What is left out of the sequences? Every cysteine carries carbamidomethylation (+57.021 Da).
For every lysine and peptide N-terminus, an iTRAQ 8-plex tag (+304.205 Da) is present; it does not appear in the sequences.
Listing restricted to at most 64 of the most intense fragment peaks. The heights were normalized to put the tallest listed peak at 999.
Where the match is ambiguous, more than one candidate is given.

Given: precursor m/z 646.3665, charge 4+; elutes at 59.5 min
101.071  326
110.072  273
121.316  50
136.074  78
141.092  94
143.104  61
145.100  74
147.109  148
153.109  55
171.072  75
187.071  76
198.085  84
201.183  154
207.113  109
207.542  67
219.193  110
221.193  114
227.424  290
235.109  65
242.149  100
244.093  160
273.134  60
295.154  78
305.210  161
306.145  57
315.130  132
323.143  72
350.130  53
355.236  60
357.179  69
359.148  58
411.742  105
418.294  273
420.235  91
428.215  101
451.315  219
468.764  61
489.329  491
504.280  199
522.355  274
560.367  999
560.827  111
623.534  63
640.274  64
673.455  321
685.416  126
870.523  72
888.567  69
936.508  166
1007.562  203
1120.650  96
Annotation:
ion	m/z
y1 +K	451.315
y2 +A	522.355
y3 +Y	685.416
y4^2 +H	411.742
y6 +GG	936.508
y6^2	468.764
y7 +A	1007.562
y7^2	504.280
y8 +I	1120.650
y8^2	560.827
b1 +I	418.294
b2 +A	489.329
b3 +A	560.367
b4 +L	673.455
b6-18	870.523
internal AD	187.071
internal SF-28	207.113
internal SF	235.109
internal LQ	242.149
internal DQ	244.093
internal SFA	306.145
internal ADQ	315.130
internal AGGH	323.143
internal DQL	357.179
internal ADQL	428.215
imm(Q)	101.071
imm(H)	110.072
imm(Y)	136.074
tag ion	305.210
Potential peptides:
- IAALQSFADQLIAGGHYAK (99%)
Precursor error: -4.2 ppm | Bonds covered: 11 of 18 | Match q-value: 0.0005 | Measured neutral mass: 2581.437 Da

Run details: Sample from Capra hircus. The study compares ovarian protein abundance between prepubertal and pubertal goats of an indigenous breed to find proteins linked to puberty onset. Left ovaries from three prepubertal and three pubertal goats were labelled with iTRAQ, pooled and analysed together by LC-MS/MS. The proteins underwent trypsin digestion. Measurements were performed with Q Exactive HF as the instrument.